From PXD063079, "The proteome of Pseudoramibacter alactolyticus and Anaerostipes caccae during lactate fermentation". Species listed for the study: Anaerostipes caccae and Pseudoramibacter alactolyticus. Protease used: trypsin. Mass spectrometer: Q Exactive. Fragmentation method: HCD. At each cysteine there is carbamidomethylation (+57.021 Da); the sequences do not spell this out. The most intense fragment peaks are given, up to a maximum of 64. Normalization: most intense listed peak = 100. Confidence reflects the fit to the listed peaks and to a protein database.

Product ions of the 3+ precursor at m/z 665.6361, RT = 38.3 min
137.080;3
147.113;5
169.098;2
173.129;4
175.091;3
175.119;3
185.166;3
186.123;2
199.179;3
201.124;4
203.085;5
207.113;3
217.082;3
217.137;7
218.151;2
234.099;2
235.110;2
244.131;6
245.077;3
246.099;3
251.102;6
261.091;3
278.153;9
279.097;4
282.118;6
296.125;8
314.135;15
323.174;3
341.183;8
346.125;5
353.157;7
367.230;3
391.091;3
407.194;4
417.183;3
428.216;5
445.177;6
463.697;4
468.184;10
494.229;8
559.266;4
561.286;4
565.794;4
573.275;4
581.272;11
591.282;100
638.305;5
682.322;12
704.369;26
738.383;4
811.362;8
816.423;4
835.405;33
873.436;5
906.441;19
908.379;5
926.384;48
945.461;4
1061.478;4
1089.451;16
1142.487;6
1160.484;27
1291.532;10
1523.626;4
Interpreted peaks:
m/z 147.11: y1
m/z 175.09: internal AM-CO
m/z 203.09: internal AM
m/z 207.11: internal YA-CO
m/z 217.08: internal SE
m/z 235.11: internal YA
m/z 245.08: internal ED
m/z 251.10: internal DY-CO
m/z 261.09: internal EM
m/z 278.15: y2
m/z 279.10: internal DY
m/z 282.12: b3
m/z 296.13: internal PSE-H2O
m/z 314.14: internal PSE
m/z 346.13: internal TED
m/z 353.16: b4
m/z 407.19: y3
m/z 445.18: internal PSEM
m/z 463.70: b9++
m/z 468.18: b5
m/z 494.23: y4
m/z 573.28: y5-H2O
m/z 581.27: b6
m/z 591.28: y5
m/z 682.32: b7
m/z 704.37: y6
m/z 811.36: b8
m/z 835.41: y7
m/z 906.44: y8
m/z 908.38: b9-H2O
m/z 926.38: b9
m/z 1089.45: b10
m/z 1160.48: b11
m/z 1291.53: b12
Sequence: GSHADLTEDYAMIPSEMK
Est. probability: 0.99
Could also be: none found
Theoretical neutral mass: 1993.8761 Da; Precursor mass error: +5.2 ppm; Intensity explained: 79%; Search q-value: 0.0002; Precursor neutral mass: 1993.886 Da; Order not shown by the fragments: G1-H3